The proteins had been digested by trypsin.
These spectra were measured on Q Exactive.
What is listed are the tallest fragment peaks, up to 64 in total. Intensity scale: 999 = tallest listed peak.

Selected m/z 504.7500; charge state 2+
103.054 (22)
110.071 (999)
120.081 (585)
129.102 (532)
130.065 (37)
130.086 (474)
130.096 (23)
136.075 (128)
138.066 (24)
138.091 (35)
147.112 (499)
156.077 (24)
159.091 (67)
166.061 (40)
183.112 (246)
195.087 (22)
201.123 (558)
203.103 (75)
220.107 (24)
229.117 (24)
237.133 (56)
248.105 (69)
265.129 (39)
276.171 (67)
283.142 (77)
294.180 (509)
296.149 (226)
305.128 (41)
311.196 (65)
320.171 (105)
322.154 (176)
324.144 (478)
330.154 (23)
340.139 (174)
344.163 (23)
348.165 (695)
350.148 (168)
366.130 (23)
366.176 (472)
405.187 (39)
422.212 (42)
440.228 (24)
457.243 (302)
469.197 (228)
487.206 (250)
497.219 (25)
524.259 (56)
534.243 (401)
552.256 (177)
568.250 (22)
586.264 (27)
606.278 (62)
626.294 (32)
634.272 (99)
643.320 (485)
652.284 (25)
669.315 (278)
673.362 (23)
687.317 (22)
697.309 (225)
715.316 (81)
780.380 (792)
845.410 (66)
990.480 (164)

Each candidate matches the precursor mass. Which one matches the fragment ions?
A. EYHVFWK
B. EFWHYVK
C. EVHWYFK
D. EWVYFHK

Best fit: C
Series b and y, matched ions: 3 for A, 2 for B, 10 for C and 2 for D.

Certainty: almost certain, 99%
Peak labels: 110.071 = H immonium, 780.380 = y5, 348.165 = b3-H2O, 120.081 = F immonium, 201.123 = a2, 129.102 = y1-H2O, 294.180 = y2, 147.112 = y1, 643.320 = y4, 324.144 = internal HW, 130.086 = y1-NH3, 366.176 = b3, 534.243 = b4-H2O, 457.243 = y3, 487.206 = internal HWY, 296.149 = internal HW-CO, 697.309 = b5-H2O, 552.256 = b4, 322.154 = internal WY-CO, 350.148 = internal WY, 136.075 = Y immonium, 634.272 = internal HWYF, 715.316 = b5, 159.091 = W immonium, 276.171 = y2-H2O, 524.259 = a4, 237.133 = internal VH, 626.294 = y4-NH3, 497.219 = internal WYF, 440.228 = y6++, 229.117 = b2